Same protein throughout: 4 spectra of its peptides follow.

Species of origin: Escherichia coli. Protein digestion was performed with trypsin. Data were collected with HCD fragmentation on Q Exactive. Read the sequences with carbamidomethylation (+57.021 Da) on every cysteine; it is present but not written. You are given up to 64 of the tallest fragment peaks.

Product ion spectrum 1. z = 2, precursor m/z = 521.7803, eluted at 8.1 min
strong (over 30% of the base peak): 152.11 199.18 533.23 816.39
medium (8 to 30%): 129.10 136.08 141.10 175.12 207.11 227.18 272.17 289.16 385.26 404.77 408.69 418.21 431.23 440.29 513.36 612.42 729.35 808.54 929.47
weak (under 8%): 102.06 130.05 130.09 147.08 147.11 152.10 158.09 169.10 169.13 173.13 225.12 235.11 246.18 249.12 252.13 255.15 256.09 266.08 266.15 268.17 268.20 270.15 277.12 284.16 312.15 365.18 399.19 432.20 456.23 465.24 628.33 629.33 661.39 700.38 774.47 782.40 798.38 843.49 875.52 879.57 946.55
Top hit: ILSK[+68.0262]DEGGR [probable]
Fragment assignments: 175.12 [y1], 289.16 [y3], 418.21 [y4], 533.23 [y5], 729.35 [y6], 365.18 [y6++], 816.39 [y7], 408.69 [y7++], 929.47 [y8], 465.24 [y8++], 227.18 [b2], 158.09 [y1-NH3], 798.38 [y7-H2O], 456.23 [y8-H2O++], 199.18 [a2], 266.15 [internal SK[+68.0262]-H2O], 284.16 [internal SK[+68.0262]], 312.15 [internal K[+68.0262]D], 399.19 [internal SK[+68.0262]D], 102.06 [imm E]

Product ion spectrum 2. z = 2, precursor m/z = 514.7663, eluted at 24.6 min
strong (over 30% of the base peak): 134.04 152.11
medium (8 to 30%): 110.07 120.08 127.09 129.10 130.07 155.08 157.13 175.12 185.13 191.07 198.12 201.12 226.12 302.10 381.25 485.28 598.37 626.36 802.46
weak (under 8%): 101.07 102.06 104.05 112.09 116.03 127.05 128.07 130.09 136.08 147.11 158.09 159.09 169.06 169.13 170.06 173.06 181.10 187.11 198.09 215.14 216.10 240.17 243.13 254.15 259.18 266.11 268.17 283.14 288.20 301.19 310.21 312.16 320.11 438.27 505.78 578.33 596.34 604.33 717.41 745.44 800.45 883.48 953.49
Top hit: GSALK[+68.0262]ALEGD [probable]
Fragment assignments: 134.04 [y1], 191.07 [y2], 320.11 [y3], 216.10 [b3], 596.34 [b6], 116.03 [y1-H2O], 173.06 [y2-H2O], 302.10 [y3-H2O], 953.49 [y9-H2O], 127.05 [b2-H2O], 198.09 [b3-H2O], 254.15 [b5-H2O++], 578.33 [b6-H2O], 102.06 [imm E]

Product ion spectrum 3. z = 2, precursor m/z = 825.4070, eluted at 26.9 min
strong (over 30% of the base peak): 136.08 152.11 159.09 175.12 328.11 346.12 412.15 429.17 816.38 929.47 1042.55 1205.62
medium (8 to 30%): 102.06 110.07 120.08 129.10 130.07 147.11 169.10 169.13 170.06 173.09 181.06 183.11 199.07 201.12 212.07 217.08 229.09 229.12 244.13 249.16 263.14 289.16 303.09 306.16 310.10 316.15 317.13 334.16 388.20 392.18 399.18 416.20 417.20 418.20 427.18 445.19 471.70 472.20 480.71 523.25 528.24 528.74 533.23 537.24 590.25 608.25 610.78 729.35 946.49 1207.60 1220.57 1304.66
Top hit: ESEVYILSK[+68.0262]DEGGR [probable]
Fragment assignments: 175.12 [y1], 289.16 [y3], 418.20 [y4], 533.23 [y5], 729.35 [y6], 816.38 [y7], 929.47 [y8], 1042.55 [y9], 1205.62 [y10], 217.08 [b2], 346.12 [b3], 445.19 [b4], 608.25 [b5], 199.07 [b2-H2O], 328.11 [b3-H2O], 427.18 [b4-H2O], 590.25 [b5-H2O], 102.06 [a1], 417.20 [a4], 183.11 [internal LS-H2O], 201.12 [internal LS], 229.12 [internal EV], 263.14 [internal VY], 316.15 [internal SEV], 392.18 [internal EVY], 399.18 [internal SK[+68.0262]D], 136.08 [imm Y]

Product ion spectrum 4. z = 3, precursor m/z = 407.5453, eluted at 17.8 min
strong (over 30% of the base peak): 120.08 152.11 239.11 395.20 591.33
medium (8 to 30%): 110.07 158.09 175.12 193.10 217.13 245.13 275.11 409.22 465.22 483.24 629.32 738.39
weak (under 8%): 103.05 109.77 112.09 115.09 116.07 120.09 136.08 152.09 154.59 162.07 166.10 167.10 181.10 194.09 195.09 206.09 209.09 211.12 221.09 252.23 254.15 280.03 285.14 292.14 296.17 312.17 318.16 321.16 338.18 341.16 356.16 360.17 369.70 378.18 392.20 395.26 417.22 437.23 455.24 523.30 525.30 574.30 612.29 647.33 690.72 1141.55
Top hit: HTPFFK[+68.0262]GYR [probable]
Fragment assignments: 175.12 [y1], 338.18 [y2], 395.20 [y3], 591.33 [y4], 296.17 [y4++], 738.39 [y5], 369.70 [y5++], 239.11 [b2], 483.24 [b4], 158.09 [y1-NH3], 321.16 [y2-NH3], 378.18 [y3-NH3], 574.30 [y4-NH3], 318.16 [b3-H2O], 465.22 [b4-H2O], 612.29 [b5-H2O], 211.12 [a2], 455.24 [a4], 193.10 [internal GY-CO], 217.13 [internal PF-CO], 221.09 [internal GY], 245.13 [internal PF], 254.15 [internal K[+68.0262]G], 392.20 [internal PFF], 417.22 [internal K[+68.0262]GY], 110.07 [imm H], 112.09 [imm R-NH3], 120.08 [imm F], 136.08 [imm Y]

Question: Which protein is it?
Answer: Elongation factor Tu (tufA, P0A6N3).

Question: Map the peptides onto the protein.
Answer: GSALKALEGD (173-182), ESEVYILSKDEGGR (306-319), ILSKDEGGR (311-319), HTPFFKGYR (320-328).

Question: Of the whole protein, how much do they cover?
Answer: Coverage by residue: 33 of 394 (8%).